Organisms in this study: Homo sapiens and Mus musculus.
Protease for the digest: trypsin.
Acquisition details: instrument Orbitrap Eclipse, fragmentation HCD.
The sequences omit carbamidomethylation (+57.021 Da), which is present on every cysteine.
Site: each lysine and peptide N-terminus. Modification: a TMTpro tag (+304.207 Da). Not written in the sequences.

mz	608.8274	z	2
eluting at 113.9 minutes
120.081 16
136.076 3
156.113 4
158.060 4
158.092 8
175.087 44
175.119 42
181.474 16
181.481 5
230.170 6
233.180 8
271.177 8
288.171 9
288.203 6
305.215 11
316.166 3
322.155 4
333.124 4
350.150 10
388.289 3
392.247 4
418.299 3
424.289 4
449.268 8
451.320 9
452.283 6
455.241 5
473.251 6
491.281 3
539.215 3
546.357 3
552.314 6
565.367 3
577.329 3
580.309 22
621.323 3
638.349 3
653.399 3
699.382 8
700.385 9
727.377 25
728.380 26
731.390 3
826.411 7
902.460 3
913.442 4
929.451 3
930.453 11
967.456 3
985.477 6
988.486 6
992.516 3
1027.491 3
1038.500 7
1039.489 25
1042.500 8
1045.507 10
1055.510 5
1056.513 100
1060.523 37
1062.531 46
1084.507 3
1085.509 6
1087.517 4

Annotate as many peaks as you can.
175.119 y1
288.203 y2
392.247 b1
449.268 b2
580.309 b3
727.377 b4
929.451 b5
158.092 y1-NH3
271.177 y2-NH3
473.251 y3-NH3
552.314 a3
699.382 a4
120.081 immonium F
305.215 intact tag

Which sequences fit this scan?
SGMFW[+15.9949]LR 0.90

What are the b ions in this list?
b1, b2, b3, b4 and b5.

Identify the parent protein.
Cytochrome b-c1 complex subunit 1, mitochondrial (UQCRC1, P31930, Homo sapiens), residues 473 to 479 (shared; other genes: 1).